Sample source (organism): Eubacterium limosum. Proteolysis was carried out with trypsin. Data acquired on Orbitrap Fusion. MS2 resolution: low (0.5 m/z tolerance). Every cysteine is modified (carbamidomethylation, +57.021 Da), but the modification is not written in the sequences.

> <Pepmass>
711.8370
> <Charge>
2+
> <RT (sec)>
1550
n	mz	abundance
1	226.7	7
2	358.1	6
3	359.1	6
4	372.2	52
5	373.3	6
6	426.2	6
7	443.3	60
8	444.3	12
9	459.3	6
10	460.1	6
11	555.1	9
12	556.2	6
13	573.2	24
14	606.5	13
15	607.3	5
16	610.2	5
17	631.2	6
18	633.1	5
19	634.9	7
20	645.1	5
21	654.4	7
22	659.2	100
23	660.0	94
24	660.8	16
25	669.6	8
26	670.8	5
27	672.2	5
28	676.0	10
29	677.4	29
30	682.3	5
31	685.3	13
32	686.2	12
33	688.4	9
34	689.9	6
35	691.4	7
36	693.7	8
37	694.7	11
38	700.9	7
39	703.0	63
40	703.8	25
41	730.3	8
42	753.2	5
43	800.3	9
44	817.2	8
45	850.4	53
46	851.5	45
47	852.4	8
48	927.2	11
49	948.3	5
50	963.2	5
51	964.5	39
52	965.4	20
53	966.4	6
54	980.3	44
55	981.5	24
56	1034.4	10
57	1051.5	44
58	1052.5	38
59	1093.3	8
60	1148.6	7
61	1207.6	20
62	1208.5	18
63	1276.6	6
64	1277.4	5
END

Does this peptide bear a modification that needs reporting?
No, none to report.

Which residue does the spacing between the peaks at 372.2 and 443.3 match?
Observed difference: 71.1. Matching residue: alanine (A). Residue mass: 71.0.

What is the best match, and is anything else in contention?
{"SQNENPFYAPQK": "99%"}

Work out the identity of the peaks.
| m/z | ion |
|---|---|
| 372.2 | y3 |
| 373.3 | y3+i |
| 443.3 | y4 |
| 444.3 | y4+i |
| 459.3 | b4 |
| 555.1 | b5-18 |
| 573.2 | b5 |
| 703.0 | precursor-18^2 |
| 800.3 | b7-17 |
| 817.2 | b7 |
| 850.4 | y7 |
| 964.5 | y8 |
| 965.4 | y8+i |
| 980.3 | b8 |
| 981.5 | b8+i |
| 1034.4 | b9-17 |
| 1051.5 | b9 |
| 1148.6 | b10 |
| 1207.6 | y10 |
| 1208.5 | y10+i |
| 1276.6 | b11 |
| 1277.4 | b11+i |

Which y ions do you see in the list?
y3, y4, y7, y8 and y10.

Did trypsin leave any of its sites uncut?
No site was missed.

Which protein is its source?
NADH dehydrogenase (B2M23_16040, A0AAC9W4I4), residues 103 to 114; the same sequence is also encoded elsewhere (other genes: 1).

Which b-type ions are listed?
b4, b5, b7, b8, b9, b10 and b11.